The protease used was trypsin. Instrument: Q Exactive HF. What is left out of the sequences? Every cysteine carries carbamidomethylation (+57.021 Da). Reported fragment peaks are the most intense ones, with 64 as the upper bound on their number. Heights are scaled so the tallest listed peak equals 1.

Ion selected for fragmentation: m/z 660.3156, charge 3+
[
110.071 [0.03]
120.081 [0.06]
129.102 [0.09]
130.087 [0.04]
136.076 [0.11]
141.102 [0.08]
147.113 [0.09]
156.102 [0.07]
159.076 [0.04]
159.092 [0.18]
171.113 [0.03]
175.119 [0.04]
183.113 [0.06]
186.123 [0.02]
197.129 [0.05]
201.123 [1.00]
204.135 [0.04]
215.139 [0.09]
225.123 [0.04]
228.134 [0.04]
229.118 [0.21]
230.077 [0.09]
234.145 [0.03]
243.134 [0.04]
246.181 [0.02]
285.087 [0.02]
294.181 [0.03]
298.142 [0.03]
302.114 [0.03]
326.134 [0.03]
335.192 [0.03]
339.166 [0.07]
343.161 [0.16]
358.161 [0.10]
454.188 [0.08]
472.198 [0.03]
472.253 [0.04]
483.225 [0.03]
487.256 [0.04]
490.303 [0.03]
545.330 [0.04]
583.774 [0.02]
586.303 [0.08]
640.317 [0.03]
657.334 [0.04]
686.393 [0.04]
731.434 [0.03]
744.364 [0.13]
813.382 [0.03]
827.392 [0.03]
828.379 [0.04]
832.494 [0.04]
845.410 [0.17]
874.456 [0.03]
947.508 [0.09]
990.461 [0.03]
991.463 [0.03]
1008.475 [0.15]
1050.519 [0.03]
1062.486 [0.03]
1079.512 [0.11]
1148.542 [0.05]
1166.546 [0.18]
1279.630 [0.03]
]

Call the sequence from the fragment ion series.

From precursor m/z 660.3156 and charge 3+, the neutral mass comes to 1977.925 Da.

y ions in order from the C-terminus, measured from water plus a proton (19.018):
y1 147.113: +128.095 = K
y2 234.145: +87.032 = S
y3 335.192: +101.047 = T
y4 472.253: +137.061 = H
y6 657.334: +185.081 = tentatively A + N, or G + Q, order unknown
y7 744.364: +87.030 = S
y8 845.410: +101.046 = T
y9 1008.475: +163.065 = Y
y10 1079.512: +71.037 = A
y11 1166.546: +87.034 = S
y12 1279.630: +113.084 = L/I
From the last y ion to the whole peptide (MH+): 699.30 = a stretch of undetermined residues

b series (read from the N-terminus; start 1.007, a proton):
b2 229.118: +228.111 = tentatively D + L/I, or E + V, or M + P, order unknown
b3 358.161: +129.043 = E

Between the cleavages of b 358.161 and y 1279.630, by the precursor mass: 342.15 = a stretch of undetermined residues

Sequence with mass gaps: <gap 228.111>E<gap 342.15>LSAYTS<gap 185.081>HTSK. L is written for L/I.

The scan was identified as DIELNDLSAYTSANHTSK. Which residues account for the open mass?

228.111 = DI (calculated 228.111)
342.15 = LND (calculated 342.154)
185.081 = AN (calculated 185.080)
Its calculated mass is 1977.928 Da, and the precursor gives 1977.925.

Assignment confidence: confident, 99%
Matched peaks: 110.07 -> H immonium; 129.10 -> y(1)-H2O; 130.09 -> y(1)-NH3; 136.08 -> Y immonium; 147.11 -> y(1); 159.08 -> internal-SA; 201.12 -> a(2); 215.14 -> internal-IE-CO; 225.12 -> internal-IE-H2O; 228.13 -> internal-LN; 229.12 -> b(2); 230.08 -> internal-ND; 234.15 -> y(2); 243.13 -> internal-IE; 335.19 -> y(3); 343.16 -> internal-LND; 358.16 -> b(3); 472.25 -> y(4); 583.77 -> y(11)++; 640.32 -> y(12)++; 657.33 -> y(6); 744.36 -> y(7); 828.38 -> y(8)-NH3; 845.41 -> y(8); 990.46 -> y(9)-H2O; 991.46 -> y(9)-H2O iso1; 1008.48 -> y(9); 1062.49 -> y(10)-NH3; 1079.51 -> y(10); 1148.54 -> y(11)-H2O; 1166.55 -> y(11); 1279.63 -> y(12)